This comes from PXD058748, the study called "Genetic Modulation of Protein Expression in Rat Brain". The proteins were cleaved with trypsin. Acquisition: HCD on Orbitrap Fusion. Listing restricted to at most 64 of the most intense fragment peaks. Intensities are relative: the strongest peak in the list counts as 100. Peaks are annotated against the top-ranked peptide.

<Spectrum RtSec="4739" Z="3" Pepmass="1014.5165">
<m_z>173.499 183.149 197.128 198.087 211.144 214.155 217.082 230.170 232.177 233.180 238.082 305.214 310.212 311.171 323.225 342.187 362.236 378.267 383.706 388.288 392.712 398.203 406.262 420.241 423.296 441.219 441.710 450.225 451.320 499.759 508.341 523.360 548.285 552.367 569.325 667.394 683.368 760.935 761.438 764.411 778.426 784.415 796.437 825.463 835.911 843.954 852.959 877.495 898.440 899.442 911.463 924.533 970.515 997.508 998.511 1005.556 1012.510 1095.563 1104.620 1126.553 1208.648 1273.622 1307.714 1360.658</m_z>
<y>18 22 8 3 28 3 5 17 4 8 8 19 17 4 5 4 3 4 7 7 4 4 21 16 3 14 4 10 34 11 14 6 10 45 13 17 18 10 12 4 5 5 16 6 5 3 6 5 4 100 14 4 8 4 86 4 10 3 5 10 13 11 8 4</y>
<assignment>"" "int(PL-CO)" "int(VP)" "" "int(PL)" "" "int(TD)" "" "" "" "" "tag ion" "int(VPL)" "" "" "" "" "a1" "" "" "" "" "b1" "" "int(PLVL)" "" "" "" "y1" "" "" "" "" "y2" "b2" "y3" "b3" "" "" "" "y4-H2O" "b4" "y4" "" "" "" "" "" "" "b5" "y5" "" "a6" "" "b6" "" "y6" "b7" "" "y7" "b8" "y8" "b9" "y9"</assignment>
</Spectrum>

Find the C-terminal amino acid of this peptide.
Lysine, K.

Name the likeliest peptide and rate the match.
(tmtpro)-TYNTDVPLVLM(ox)NSFNTDEDTK(tmtpro)
Confidence in the match: 99%
Competing matches: none

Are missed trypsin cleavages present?
No missed cleavages.

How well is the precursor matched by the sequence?
m/z calculated: 1014.5138. Resulting error: +2.6 ppm.